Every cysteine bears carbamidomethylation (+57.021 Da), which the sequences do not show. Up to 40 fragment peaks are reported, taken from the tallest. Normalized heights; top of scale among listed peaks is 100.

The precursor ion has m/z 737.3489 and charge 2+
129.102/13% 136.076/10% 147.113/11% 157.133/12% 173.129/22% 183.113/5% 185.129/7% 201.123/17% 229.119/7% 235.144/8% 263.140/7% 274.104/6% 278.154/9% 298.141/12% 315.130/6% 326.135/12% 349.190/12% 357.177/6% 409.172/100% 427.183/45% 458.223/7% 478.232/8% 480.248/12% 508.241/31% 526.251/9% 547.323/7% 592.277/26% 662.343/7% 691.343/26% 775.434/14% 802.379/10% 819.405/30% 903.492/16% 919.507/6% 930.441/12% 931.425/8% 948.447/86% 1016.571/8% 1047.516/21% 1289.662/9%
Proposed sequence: [Gln->pyro-Glu]-QDVTVEQVNEAMK, 99%
Modified residues: cyclisation to pyroglutamate on the N-terminus
Chemical formula: C61H100N16O24S
Calculated monoisotopic mass: 1472.6817 Da
Cleavages seen: 10 of 12
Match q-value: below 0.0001
Order taken from the database: Q1-V3
Explained peaks: 129.102 is y1-H2O; 147.113 is y1; 173.129 is int VT-CO; 183.113 is int VT-H2O; 201.123 is int VT; 229.119 is int VE; 278.154 is y2; 298.141 is a3; 315.130 is int NEA; 326.135 is b3; 349.190 is y3; 357.177 is int VEQ; 409.172 is b4-H2O; 427.183 is b4; 478.232 is y4; 508.241 is b5-H2O; 526.251 is b5; 592.277 is y5; 691.343 is y6; 802.379 is y7-NH3; 819.405 is y7; 930.441 is y8-H2O; 931.425 is y8-NH3; 948.447 is y8; 1047.516 is y9
Likely interfering peptide: AISDALQIDSATIR, 2+, precursor 737.40. Ions: 185.129 is b2; 458.223 is b5; 547.323 is y5; 662.343 is y6; 775.434 is y7; 903.492 is y8; 1016.571 is y9

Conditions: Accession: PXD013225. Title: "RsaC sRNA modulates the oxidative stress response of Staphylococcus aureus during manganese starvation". Sample from Staphylococcus aureus. The sample: material: cytoplasmic proteins; method: label-free nanoLC-MS/MS. Protease: trypsin.